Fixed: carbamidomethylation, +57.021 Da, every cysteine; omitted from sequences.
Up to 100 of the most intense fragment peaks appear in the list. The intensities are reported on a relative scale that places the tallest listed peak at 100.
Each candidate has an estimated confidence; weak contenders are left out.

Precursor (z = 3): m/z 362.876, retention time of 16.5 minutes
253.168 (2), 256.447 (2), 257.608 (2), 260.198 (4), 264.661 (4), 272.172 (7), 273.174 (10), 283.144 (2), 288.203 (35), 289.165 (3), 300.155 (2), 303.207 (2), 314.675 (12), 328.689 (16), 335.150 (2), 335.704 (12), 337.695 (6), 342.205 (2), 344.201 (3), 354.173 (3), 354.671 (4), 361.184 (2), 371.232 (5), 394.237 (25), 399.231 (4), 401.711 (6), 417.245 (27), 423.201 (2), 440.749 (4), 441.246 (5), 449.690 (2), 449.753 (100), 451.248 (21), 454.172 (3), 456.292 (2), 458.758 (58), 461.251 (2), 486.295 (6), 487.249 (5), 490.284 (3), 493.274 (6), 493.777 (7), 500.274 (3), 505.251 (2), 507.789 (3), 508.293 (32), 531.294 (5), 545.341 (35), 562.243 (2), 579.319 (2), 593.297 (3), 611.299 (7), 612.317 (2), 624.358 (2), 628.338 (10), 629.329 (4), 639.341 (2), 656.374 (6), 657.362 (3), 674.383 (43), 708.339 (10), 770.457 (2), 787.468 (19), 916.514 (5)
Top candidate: AVELEKELR 99%
Modifications: none | Molecular formula: C47H83N13O16 | Theoretical neutral mass: 1085.6081 Da | Bonds covered: 7 of 8 | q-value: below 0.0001 | Protein match: Membrane protein (MXAN_5028, Q1D2E0) | Position in protein: 215-223 | Precursor neutral mass: 1085.606 Da
Ions assigned:
264.661,y4-NH3^2+
273.174,y4^2+
288.203,y2
300.155,b3
328.689,y5-H2O^2+
337.695,y5^2+
342.205,int(VEL)
371.232,int(LEK)
394.237,y6^2+
399.231,y3-H2O
417.245,y3
449.753,y7-H2O^2+
458.758,y7^2+
500.274,int(ELEK)
508.293,y8^2+
545.341,y4
656.374,y5-H2O
657.362,y5-NH3
674.383,y5
787.468,y6
916.514,y7

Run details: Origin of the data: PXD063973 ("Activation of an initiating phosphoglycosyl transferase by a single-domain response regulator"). The sample was prepared from Myxococcus xanthus DK 1622. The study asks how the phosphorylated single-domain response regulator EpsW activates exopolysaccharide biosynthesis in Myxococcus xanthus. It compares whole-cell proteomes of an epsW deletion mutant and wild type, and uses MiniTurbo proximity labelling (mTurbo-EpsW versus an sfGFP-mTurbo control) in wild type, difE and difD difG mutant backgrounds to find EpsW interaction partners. Proteolysis was carried out with trypsin. Measured on Orbitrap Exploris 480 (HCD).